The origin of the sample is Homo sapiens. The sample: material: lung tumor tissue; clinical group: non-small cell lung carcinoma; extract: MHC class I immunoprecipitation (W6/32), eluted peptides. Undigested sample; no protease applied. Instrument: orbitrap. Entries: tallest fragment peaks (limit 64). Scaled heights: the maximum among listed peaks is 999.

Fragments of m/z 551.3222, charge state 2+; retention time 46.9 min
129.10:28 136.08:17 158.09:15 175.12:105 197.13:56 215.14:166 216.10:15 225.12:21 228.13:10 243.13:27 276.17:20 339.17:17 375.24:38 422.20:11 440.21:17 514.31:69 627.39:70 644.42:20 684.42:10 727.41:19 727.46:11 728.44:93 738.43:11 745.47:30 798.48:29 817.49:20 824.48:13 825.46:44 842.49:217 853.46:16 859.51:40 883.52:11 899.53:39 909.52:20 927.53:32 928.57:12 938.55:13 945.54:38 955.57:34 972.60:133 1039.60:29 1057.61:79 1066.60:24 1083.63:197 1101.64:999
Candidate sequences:
1. ELNTLRVTR [0.99]
Mods: none
Calculated monoisotopic mass: 1100.6302 Da
Cleavages seen: 7 of 8
Organism: Homo sapiens
Peak labels:
m/z 158.09: y1-17
m/z 175.12: y1
m/z 215.14: a2
m/z 216.10: internal NT
m/z 225.12: b2-18
m/z 228.13: internal LN
m/z 243.13: b2
m/z 276.17: y2
m/z 339.17: b3-18
m/z 375.24: y3
m/z 440.21: b4-18
m/z 514.31: y4-17
m/z 627.39: y5-17
m/z 644.42: y5
m/z 727.41: b6
m/z 727.46: y6-18
m/z 728.44: y6-17
m/z 745.47: y6
m/z 842.49: y7-17
m/z 859.51: y7
m/z 899.53: a8
m/z 909.52: b8-18
m/z 927.53: b8
m/z 955.57: y8-17
m/z 972.60: y8
m/z 1101.64: precursor